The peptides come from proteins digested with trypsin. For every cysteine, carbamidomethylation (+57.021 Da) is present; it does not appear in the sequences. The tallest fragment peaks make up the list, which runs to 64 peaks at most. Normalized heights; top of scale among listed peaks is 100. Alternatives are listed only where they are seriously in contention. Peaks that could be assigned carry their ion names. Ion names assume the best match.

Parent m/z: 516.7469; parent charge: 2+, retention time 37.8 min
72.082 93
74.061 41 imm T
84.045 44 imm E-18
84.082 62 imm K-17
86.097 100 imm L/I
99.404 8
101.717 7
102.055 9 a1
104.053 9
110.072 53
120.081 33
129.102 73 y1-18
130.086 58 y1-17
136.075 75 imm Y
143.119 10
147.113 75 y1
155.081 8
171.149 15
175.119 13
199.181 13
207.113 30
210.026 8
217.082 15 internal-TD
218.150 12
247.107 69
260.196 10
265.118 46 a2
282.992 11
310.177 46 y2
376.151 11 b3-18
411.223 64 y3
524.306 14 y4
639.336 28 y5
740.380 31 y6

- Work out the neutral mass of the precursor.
  Using (m/z − 1.00728) × 2, the mass is 1031.479 Da.

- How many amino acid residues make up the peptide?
  8 residues in total.

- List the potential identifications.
  1) EYTDITYK (confidence 99%)

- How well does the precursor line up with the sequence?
  A theoretical m/z of 516.7478 puts the error at -1.8 ppm.

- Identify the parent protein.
  Membrane protein (AA977_01415, A0A1A9HDM2, Helicobacter pylori), residues 429 to 436 (shared; other genes: 39).